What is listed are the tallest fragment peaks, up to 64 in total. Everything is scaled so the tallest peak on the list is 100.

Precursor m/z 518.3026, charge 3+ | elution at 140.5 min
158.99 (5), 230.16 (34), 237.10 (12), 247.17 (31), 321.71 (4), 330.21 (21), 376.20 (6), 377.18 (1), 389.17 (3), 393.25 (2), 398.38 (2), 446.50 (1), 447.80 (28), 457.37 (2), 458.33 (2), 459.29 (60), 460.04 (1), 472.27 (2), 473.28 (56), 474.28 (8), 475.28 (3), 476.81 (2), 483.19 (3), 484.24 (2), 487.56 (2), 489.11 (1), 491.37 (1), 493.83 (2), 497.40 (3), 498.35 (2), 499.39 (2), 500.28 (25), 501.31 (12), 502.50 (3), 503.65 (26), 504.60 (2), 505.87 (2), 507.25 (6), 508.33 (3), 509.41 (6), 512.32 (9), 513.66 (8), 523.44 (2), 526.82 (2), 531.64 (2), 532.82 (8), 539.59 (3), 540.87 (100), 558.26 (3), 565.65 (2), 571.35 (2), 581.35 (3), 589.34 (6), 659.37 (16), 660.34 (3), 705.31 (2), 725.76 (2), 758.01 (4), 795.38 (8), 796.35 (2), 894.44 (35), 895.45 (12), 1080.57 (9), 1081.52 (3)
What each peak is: y1 +K[TMT6plex] 376.20 | y2 +P 473.28 | y2++ 237.10 | y3 +W 659.37 | y3++ 330.21 | b5 795.38 | b5++ 398.38 | b6 +V 894.44 | b6++ 447.80 | b7 +W 1080.57 | b7++ 540.87 | b8++ +P 589.34 | b5-H2O++ 389.17 | p-H2O+++ 512.32 | immonium W 158.99 | y1 13C 377.18 | y2 13C 474.28 | y3 13C 660.34 | b5 13C 796.35 | b6 13C 895.45 | b7 13C 1081.52
Assignment: [TMT6plex]-AMLSYVWPK[TMT6plex] (high, 98%)
Molecular formula: C69[13C]8H119N13[15N]2O16S
Error: -1.9 ppm
Protein's organism: Homo sapiens
Observed mass: 1551.886 Da

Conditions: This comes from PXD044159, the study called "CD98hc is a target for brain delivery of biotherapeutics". Sample source (organism): Homo sapiens. The digestion used trypsin. Instrument used: Orbitrap Fusion. Fragmentation used: CID. Fragment m/z values are accurate only to about 0.5.